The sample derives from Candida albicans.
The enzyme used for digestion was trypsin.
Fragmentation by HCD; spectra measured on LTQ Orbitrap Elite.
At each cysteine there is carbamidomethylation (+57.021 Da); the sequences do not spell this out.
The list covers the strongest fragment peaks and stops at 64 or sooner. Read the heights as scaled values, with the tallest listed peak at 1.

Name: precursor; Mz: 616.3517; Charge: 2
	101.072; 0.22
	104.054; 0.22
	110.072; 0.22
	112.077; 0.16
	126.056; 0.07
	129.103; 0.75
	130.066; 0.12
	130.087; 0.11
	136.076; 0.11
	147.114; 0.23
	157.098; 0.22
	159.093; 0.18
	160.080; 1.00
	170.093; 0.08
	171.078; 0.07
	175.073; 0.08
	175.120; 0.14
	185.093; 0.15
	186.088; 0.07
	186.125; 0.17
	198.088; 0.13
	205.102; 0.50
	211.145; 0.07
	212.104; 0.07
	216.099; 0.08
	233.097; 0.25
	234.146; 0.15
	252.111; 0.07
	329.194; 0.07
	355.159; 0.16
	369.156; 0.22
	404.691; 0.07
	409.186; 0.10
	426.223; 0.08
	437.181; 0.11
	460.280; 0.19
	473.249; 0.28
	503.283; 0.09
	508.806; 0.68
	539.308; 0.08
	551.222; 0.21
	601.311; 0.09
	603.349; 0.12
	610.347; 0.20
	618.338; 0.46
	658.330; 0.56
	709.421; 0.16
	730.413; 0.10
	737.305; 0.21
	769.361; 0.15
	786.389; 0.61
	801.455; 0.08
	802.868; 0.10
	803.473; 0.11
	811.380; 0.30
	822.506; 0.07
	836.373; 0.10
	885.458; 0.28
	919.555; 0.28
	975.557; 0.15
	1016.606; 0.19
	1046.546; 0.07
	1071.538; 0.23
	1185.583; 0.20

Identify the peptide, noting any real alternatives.
QSPPLVALHNR - confident

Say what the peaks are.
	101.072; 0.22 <a1>
	104.054; 0.22 <?>
	110.072; 0.22 <immonium H>
	112.077; 0.16 <?>
	126.056; 0.07 <?>
	129.103; 0.75 <?>
	130.066; 0.12 <?>
	130.087; 0.11 <?>
	136.076; 0.11 <?>
	147.114; 0.23 <?>
	157.098; 0.22 <?>
	159.093; 0.18 <?>
	160.080; 1.00 <?>
	170.093; 0.08 <?>
	171.078; 0.07 <?>
	175.073; 0.08 <?>
	175.120; 0.14 <y1>
	185.093; 0.15 <?>
	186.088; 0.07 <?>
	186.125; 0.17 <?>
	198.088; 0.13 <b2-H2O>
	205.102; 0.50 <?>
	211.145; 0.07 <?>
	212.104; 0.07 <?>
	216.099; 0.08 <b2>
	233.097; 0.25 <?>
	234.146; 0.15 <?>
	252.111; 0.07 <?>
	329.194; 0.07 <?>
	355.159; 0.16 <?>
	369.156; 0.22 <?>
	404.691; 0.07 <?>
	409.186; 0.10 <?>
	426.223; 0.08 <y3>
	437.181; 0.11 <?>
	460.280; 0.19 <y8++>
	473.249; 0.28 <?>
	503.283; 0.09 <?>
	508.806; 0.68 <y9++>
	539.308; 0.08 <y4>
	551.222; 0.21 <?>
	601.311; 0.09 <?>
	603.349; 0.12 <?>
	610.347; 0.20 <y5>
	618.338; 0.46 <?>
	658.330; 0.56 <?>
	709.421; 0.16 <y6>
	730.413; 0.10 <?>
	737.305; 0.21 <?>
	769.361; 0.15 <?>
	786.389; 0.61 <?>
	801.455; 0.08 <?>
	802.868; 0.10 <?>
	803.473; 0.11 <?>
	811.380; 0.30 <?>
	822.506; 0.07 <y7>
	836.373; 0.10 <?>
	885.458; 0.28 <?>
	919.555; 0.28 <y8>
	975.557; 0.15 <?>
	1016.606; 0.19 <y9>
	1046.546; 0.07 <?>
	1071.538; 0.23 <?>
	1185.583; 0.20 <?>

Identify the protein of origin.
Mitochondrial 54S ribosomal protein YmL3 (MRPL3, Q5A798), residues 97 to 107.

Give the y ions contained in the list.
y1, y3, y4, y5, y6, y7, y8 and y9.